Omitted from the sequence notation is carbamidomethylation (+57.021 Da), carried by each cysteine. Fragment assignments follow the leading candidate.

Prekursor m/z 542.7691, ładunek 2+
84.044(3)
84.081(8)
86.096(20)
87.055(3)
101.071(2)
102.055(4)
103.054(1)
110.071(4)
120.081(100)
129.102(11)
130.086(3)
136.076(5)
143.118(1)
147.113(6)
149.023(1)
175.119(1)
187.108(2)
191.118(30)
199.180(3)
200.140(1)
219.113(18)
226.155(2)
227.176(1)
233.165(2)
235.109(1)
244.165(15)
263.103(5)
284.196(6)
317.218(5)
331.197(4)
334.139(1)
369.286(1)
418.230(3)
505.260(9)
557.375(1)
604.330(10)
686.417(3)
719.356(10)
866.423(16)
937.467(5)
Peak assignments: immonium F 120.081; a(2) 191.118; b(2) 219.113; y(8) 866.423; y(2) 244.165; y(1)-18 129.102; y(7) 719.356; y(6) 604.330; y(5) 505.260; immonium K-17 84.081; y(1) 147.113; FD internal 263.103; y(9) 937.467; y(3) 331.197; y(1)-17 130.086; y(4) 418.230; VS internal 187.108; y(2)-18 226.155; FD-28 internal 235.109; AFD internal 334.139
Assignment: FAFDVSSSPK [0.99]
Modifications: none; Elemental formula: C50H73N11O16; Calculated monoisotopic mass: 1083.5237 Da; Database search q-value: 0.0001; Neutral mass: 1083.524 Da; Order not shown by the fragments: none

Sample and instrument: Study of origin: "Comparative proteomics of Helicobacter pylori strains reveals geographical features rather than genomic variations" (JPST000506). The sample: organism: Helicobacter pylori. The proteins had been digested by trypsin.